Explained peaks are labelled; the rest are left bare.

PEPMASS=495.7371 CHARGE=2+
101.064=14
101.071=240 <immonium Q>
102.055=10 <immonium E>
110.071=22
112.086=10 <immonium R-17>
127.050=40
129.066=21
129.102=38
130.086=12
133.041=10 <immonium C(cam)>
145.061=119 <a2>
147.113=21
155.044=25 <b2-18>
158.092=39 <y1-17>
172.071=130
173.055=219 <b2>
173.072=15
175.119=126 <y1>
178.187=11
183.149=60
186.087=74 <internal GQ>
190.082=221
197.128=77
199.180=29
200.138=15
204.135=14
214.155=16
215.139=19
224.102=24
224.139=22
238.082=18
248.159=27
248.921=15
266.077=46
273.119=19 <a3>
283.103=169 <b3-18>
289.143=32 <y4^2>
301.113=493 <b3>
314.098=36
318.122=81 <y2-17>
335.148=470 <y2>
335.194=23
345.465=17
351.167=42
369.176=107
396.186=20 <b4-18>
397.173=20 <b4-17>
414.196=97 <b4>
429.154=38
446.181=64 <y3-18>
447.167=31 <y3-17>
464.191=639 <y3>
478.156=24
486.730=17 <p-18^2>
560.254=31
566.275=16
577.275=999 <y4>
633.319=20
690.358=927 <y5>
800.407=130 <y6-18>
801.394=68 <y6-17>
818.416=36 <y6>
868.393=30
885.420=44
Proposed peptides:
1. DGQLIEC[Carbamidomethyl]R 99%
Calculated monoisotopic mass: 989.4600 Da
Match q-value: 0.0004
Neutral mass: 989.460 Da
Residues the ladder does not order: D1-G2

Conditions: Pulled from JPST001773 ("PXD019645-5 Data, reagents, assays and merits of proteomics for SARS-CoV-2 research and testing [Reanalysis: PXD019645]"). Enzymatic digestion was performed using trypsin. What were the spectra measured on? Orbitrap Fusion Lumos.